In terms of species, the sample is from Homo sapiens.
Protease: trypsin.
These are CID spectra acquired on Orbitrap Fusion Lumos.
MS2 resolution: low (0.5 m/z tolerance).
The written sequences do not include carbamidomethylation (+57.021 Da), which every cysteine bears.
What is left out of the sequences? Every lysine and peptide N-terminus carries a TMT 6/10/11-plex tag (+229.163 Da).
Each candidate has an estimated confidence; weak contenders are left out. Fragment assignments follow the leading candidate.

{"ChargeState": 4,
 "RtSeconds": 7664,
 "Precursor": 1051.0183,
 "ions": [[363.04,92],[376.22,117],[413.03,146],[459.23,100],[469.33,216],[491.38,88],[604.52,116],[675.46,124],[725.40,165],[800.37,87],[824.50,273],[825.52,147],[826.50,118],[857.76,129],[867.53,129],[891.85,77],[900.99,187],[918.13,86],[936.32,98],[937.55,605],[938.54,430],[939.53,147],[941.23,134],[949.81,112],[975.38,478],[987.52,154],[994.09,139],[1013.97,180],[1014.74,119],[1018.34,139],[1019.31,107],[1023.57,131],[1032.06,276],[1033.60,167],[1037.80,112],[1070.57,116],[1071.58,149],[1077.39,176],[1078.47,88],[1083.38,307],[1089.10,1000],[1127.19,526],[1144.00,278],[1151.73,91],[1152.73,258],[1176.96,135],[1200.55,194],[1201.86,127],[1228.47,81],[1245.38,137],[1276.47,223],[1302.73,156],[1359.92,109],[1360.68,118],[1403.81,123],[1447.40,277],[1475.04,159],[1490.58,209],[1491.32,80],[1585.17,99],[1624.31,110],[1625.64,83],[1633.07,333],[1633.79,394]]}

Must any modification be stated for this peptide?
No modifications to list.

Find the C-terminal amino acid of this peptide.
K (lysine).

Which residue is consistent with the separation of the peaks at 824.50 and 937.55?
Subtraction gives 113.05, which matches the residue mass of leucine or isoleucine (L/I) (113.08).

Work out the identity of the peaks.
| m/z | ion |
|---|---|
| 376.22 | y1 |
| 413.03 | b5 2+ |
| 459.23 | b2 |
| 469.33 | b6 2+ |
| 491.38 | y2 |
| 604.52 | y3 |
| 675.46 | y4 |
| 725.40 | b4 |
| 824.50 | b5 |
| 825.52 | b5 M+1 |
| 867.53 | y12 2+ |
| 918.13 | y13 2+ |
| 937.55 | b6 |
| 938.54 | b6 M+1 |
| 941.23 | b16-H2O 2+ |
| 975.38 | y14 2+ |
| 994.09 | y24 3+ |
| 1013.97 | b17 2+ |
| 1070.57 | b18 2+ |
| 1077.39 | y7 |
| 1078.47 | y7 M+1 |
| 1089.10 | y27 3+ |
| 1127.19 | b19 2+ |
| 1201.86 | y18 2+ |
| 1245.38 | y19 2+ |
| 1359.92 | y21 2+ |
| 1360.68 | y9-NH3 |
| 1490.58 | y24 2+ |
| 1633.07 | y27 2+ |

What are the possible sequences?
NDEHVLPSTSSSDNSVQLLNTNQNHYECIALDK
Chance of being right: 0.99

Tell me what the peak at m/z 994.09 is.
The ion at m/z 994.09 is y24 3+, corresponding to the last 24 residues (SSSDNSVQLLNTNQNHYECIALDK), charge 3+.

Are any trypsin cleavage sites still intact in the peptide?
The peptide contains none.